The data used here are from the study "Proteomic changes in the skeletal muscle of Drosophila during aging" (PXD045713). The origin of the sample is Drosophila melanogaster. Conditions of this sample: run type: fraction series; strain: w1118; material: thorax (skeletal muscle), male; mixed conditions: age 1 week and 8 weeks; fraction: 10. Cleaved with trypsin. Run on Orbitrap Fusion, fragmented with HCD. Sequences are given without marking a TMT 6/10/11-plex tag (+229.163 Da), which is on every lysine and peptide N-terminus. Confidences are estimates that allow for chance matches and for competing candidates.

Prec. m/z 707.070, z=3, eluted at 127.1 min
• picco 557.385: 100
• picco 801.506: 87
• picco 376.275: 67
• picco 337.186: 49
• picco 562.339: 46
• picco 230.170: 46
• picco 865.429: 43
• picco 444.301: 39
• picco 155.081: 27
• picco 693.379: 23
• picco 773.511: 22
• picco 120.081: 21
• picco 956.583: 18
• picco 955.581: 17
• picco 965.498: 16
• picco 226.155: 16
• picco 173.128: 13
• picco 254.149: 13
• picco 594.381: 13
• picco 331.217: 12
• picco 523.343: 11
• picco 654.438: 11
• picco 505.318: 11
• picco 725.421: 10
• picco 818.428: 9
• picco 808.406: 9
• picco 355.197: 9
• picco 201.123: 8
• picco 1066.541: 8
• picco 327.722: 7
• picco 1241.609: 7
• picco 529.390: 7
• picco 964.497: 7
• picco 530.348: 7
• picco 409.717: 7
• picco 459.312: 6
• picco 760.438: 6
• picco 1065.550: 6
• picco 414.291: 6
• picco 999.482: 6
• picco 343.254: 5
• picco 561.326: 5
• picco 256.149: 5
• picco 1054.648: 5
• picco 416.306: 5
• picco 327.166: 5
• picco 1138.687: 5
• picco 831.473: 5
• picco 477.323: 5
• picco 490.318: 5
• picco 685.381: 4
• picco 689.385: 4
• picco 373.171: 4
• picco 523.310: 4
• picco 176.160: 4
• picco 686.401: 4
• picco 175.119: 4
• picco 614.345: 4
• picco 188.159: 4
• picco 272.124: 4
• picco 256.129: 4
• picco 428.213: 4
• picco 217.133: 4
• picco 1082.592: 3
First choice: TLLPFPGVTVGDMGEK
Chance of being right: 0.99
Mods: only the fixed ones
Bond coverage: 14 of 15
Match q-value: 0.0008
Source protein: Acyl-coenzyme A oxidase (Acox3, B7Z028)
Species: Drosophila melanogaster
Neutral mass: 2118.188 Da
Matched peaks:
ion	m/z
b3	557.385
b5	801.506
y1	376.275
y3	562.339
intact tag	230.170
y6	865.429
b2	444.301
int. PG	155.081
y4	693.379
a5	773.511
immonium F	120.081
b7 M+1	956.583
b7	955.581
int. VT-CO	173.128
int. PGV	254.149
b1	331.217
b4	654.438
y2	505.318
y5	808.406
int. PGVT	355.197
int. VT	201.123
a3	529.390
y7	964.497
y8	1065.550
b8	1054.648
a2	416.306
int. TVGD	373.171
int. VGD	272.124